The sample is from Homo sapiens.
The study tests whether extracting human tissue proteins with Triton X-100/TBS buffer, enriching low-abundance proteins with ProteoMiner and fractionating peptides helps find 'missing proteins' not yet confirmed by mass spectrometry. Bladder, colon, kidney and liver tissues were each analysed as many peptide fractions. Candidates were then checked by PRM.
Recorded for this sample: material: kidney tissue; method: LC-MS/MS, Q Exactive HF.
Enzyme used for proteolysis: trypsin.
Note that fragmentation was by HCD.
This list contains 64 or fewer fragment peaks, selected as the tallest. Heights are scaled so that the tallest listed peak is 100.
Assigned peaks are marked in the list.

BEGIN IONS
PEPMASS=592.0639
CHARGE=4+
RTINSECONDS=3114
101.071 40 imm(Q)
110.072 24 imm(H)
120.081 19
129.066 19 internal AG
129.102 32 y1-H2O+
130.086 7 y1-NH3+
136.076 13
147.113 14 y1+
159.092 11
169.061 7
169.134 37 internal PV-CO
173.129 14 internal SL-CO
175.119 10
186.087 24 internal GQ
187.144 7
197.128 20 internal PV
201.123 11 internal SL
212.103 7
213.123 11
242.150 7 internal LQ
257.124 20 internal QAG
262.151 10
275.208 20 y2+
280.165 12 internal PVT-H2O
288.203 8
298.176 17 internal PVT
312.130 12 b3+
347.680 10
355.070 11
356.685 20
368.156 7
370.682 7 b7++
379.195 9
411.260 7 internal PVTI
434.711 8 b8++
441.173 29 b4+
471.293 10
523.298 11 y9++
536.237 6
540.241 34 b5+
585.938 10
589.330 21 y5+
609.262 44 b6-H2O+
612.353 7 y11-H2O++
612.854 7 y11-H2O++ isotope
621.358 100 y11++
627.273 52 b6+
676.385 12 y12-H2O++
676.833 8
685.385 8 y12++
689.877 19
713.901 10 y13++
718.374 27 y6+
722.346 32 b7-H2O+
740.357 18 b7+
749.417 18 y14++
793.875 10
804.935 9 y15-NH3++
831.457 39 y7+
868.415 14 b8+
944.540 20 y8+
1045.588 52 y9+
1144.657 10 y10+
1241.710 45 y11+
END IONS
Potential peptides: {"SSHEVSLQAGQPVTILEAQDKK": 0.99}
Chemical formula: C101H169N29O36 | Calculated monoisotopic mass: 2364.2285 Da | Bond coverage: 17 of 21 | Organism: Homo sapiens | Residues whose order the peaks leave open: S1-H3, A18-D20